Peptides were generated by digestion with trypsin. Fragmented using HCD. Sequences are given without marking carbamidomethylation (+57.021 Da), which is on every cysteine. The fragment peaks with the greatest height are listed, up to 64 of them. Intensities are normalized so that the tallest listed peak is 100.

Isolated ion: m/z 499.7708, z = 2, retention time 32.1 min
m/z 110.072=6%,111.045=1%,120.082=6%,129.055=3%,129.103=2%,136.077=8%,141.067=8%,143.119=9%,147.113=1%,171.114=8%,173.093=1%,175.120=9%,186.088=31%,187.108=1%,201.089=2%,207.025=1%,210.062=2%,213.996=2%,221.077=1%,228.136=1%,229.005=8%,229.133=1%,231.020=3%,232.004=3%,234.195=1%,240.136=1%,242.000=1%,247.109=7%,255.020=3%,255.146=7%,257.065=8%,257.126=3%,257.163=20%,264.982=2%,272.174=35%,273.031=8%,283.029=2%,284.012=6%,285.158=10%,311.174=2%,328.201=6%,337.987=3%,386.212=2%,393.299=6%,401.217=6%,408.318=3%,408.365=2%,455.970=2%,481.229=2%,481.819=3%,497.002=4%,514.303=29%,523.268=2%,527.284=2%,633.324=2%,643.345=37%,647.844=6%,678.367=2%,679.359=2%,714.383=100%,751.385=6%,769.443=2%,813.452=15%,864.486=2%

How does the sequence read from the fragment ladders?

Since the precursor at m/z 499.7708 has charge 2+, its neutral mass is 997.527 Da.

Beginning at water plus a proton (19.018), read the y ions from the C-terminus:
y1 175.120: +156.102 = R
y2 272.174: +97.054 = P
y3 401.217: +129.043 = E
y4 514.303: +113.086 = L/I
y5 643.345: +129.042 = E
y6 714.383: +71.038 = A
y7 813.452: +99.069 = V
Step from the final y ion to the whole peptide (MH+): 185.08 = possibly A + N, or G + Q

b ladder from the N-terminus, baseline proton = 1.007:
b? 186.088: +185.081 = possibly A + N, or G + Q
b? 285.158: +99.070 = V

Putting the steps together: [185.081]VAELEPR. This is not a full sequence. L stands for leucine or isoleucine, which have the same mass.

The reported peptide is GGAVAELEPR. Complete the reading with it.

The gap of 185.081 is GGA, calculated 185.080.
Peptide mass: 997.519 Da (calculated).

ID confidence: 0.99
Annotated peaks: y(1) = 175.120, y(2) = 272.174, y(3) = 401.217, y(4) = 514.303, y(5) = 643.345, y(6) = 714.383, y(7) = 813.452, b(3) = 186.088, b(4) = 285.158, y(2)-NH3 = 255.146, a(4) = 257.163, internal AV-CO = 143.119, internal AV = 171.114, internal AE-CO = 173.093, internal AE = 201.089, internal GAV = 228.136